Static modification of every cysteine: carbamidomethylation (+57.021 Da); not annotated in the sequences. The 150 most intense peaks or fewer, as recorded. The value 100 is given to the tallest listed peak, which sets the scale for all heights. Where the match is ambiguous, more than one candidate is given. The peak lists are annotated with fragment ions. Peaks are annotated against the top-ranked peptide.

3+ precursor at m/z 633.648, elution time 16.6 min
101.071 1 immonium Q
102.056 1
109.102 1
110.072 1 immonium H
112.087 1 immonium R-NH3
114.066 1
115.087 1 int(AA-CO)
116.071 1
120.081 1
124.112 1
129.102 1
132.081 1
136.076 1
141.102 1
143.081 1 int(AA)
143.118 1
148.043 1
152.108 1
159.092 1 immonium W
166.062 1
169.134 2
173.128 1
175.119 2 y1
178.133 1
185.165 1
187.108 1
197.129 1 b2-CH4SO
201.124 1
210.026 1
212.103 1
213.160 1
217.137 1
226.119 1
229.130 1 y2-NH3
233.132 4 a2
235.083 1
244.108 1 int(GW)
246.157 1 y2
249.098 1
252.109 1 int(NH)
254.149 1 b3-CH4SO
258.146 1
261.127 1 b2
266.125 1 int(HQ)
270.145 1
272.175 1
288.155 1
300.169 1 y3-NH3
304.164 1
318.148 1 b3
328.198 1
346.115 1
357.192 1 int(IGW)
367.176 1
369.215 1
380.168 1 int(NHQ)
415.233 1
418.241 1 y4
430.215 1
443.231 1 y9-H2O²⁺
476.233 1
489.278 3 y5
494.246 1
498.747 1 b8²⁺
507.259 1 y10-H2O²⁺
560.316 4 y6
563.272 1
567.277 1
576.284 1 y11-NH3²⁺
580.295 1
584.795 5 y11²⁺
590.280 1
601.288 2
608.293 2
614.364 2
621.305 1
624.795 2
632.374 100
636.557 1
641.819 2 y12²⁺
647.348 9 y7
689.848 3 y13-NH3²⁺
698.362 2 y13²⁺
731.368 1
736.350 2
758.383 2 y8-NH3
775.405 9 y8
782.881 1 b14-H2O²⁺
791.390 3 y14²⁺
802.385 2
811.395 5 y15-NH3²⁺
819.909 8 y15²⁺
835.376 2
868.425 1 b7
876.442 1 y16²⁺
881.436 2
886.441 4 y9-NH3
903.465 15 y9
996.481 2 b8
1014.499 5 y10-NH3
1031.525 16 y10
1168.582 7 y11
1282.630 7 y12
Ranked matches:
- M[Oxidation]IGWLNHQQQSAATAAR 0.99
PTMs: oxidation on M1; Formula: C80H127N27O25S; Matched intensity: 50%; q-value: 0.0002; Protein match: 2-isopropylmalate synthase (PPAR00522_LOCUS18002, A0A7S0VD69); Residues: 584-600; Precursor neutral mass: 1897.922 Da; Stretches of unproven order: T14-A15

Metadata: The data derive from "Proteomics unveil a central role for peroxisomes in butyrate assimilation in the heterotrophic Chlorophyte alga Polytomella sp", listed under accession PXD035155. The biological material was derived from Polytomella sp. SAG 198.80. The study asks which metabolic pathways let the non-photosynthetic green alga Polytomella sp. assimilate butyrate, a volatile fatty acid found in dark fermentation effluents. Cells were grown on acetate or butyrate at 1 gC/L, sampled in exponential phase and compared by label-free quantitative proteomics, with three biological replicates per carbon source. Conditions of this sample: strain: SAG 198.80; material: cells; medium: HAP medium with acetate (1 gC/L); time: exponential growth phase. Cleaved with trypsin. Which instrument? Q Exactive HF.